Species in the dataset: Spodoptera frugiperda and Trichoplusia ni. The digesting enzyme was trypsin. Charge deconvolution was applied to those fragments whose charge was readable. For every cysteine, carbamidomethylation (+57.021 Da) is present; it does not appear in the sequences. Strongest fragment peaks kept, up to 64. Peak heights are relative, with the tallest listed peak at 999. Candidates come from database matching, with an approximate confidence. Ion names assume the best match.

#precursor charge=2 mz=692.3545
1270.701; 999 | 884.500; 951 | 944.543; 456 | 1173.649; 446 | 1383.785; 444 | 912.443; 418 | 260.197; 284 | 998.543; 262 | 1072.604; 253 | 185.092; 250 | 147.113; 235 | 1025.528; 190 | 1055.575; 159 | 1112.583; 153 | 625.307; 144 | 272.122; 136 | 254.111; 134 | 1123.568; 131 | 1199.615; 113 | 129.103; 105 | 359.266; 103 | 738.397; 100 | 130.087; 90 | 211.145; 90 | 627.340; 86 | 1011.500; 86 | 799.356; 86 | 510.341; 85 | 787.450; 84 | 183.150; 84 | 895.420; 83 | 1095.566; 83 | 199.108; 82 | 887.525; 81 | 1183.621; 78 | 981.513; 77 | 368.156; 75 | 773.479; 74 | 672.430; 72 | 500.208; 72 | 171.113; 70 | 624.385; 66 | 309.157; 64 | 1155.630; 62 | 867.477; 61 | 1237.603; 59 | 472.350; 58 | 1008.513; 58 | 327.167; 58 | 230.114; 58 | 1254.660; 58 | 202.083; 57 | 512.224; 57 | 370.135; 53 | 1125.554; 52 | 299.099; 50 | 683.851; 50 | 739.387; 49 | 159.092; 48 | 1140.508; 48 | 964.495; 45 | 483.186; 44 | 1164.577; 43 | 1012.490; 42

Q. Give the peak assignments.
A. y7 884.500; y2 260.197; y8 998.543; b2 185.092; y1 147.113; y9 1112.583; int. PYNHL 625.307; b3 272.122; b3-H2O 254.111; y10 1199.615; y1-H2O 129.103; int. PYNHLL 738.397; y1-NH3 130.087; y4 510.341; y6 787.450; y9-NH3 1095.566; y8-NH3 981.513; b4-H2O 368.156; b5 500.208; y5 624.385; y7-NH3 867.477; b11 1237.603; int. PYNH 512.224; b5-NH3 483.186

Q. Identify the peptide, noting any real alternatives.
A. [Acetyl]-AASNNPYNHLLK
Assignment confidence: very high, 99%